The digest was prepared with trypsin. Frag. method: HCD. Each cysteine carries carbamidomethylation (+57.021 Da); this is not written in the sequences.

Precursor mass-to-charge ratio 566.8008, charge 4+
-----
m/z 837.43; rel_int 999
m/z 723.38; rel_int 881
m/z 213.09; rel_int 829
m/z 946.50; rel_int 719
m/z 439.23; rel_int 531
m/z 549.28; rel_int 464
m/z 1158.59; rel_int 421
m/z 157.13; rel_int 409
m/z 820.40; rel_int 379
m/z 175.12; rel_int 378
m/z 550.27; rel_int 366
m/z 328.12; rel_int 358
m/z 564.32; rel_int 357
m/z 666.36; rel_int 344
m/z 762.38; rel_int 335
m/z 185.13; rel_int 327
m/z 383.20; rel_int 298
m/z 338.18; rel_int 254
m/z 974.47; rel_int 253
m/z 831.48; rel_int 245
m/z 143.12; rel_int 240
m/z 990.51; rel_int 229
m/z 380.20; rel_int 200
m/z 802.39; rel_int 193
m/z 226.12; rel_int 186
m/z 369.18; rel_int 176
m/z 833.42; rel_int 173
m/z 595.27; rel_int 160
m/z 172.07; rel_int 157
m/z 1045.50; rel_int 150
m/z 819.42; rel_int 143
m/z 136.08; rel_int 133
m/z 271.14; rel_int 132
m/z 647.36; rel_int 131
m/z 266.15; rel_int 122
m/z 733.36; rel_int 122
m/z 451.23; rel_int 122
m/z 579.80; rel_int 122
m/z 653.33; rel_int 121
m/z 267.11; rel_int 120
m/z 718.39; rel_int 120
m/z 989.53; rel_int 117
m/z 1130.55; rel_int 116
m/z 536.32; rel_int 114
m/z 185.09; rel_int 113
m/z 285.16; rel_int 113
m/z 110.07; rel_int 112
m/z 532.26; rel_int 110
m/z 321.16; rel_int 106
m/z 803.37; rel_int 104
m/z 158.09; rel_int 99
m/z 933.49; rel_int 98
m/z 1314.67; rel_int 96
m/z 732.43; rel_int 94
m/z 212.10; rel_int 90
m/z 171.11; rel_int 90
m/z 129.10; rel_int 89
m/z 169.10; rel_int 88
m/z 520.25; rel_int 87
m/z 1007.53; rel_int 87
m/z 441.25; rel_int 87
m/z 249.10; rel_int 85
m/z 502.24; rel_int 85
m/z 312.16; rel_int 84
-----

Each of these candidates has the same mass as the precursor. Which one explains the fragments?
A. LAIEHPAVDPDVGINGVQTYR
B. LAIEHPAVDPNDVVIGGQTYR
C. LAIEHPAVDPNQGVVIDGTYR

The answer is A.

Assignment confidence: very high, 99%
Fragment ions:
mz,ion
175.12,y1
338.18,y2
439.23,y3
666.36,y5
723.38,y6
837.43,y7
1007.53,y9
185.13,b2
564.32,b5
831.48,b8
946.50,b9
1158.59,b11
579.80,b11^2
1314.67,b13
158.09,y1-NH3
321.16,y2-NH3
549.28,y4-H2O
550.27,y4-NH3
819.42,y7-H2O
820.40,y7-NH3
933.49,y8-NH3
989.53,y9-H2O
990.51,y9-NH3
157.13,a2
536.32,a5
143.12,AV-CO internal
169.10,PA internal
171.11,AV internal
172.07,NG internal
185.09,DP-CO internal
213.09,DP internal
249.10,EH-H2O internal
267.11,EH internal
271.14,NGV internal
285.16,GIN internal
312.16,VDP internal
328.12,DPD internal
369.18,PDVG internal
380.20,IEH internal
383.20,PAVD internal
451.23,AIEH internal
595.27,PAVDPD internal
110.07,imm H
136.08,imm Y